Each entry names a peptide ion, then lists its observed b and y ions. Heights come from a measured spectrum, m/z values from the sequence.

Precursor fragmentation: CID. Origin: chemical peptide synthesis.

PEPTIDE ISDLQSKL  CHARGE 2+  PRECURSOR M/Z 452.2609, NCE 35
132.102/0.070 y_1,
201.123/0.330 b_2,
260.197/0.060 y_2,
316.150/0.160 b_3,
347.229/0.240 y_3,
352.203/0.010 y_6^2,
386.714/0.320 b_7^2,
395.719/0.130 y_7^2,
429.234/0.350 b_4,
475.287/0.200 y_4,
557.293/0.210 b_5,
588.372/0.180 y_5,
644.325/0.120 b_6,
703.398/1.000 y_6,
772.420/0.550 b_7,
790.430/0.670 y_7

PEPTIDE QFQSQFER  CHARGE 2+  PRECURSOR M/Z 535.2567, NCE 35
175.119/0.150 y_1,
276.134/0.130 b_2,
304.162/0.310 y_2,
397.693/0.180 y_6^2,
404.193/0.080 b_3,
451.230/0.860 y_3,
471.227/0.020 y_7^2,
491.225/0.050 b_4,
579.289/0.260 y_4,
619.283/0.030 b_5,
666.321/1.000 y_5,
766.352/0.010 b_6,
794.379/0.300 y_6,
895.394/0.030 b_7,
941.448/0.010 y_7

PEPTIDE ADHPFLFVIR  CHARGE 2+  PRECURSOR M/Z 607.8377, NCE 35
288.203/0.020 y_2,
324.130/0.260 b_3,
387.271/0.030 y_3,
446.276/0.120 y_7^2,
514.806/0.460 y_8^2,
534.340/0.080 y_4,
568.251/0.100 b_5,
572.319/0.020 y_9^2,
647.424/0.080 y_5,
681.336/0.030 b_6,
794.492/0.130 y_6,
828.404/0.020 b_7,
891.545/1.000 y_7,
927.472/0.020 b_8,
1040.556/0.020 b_9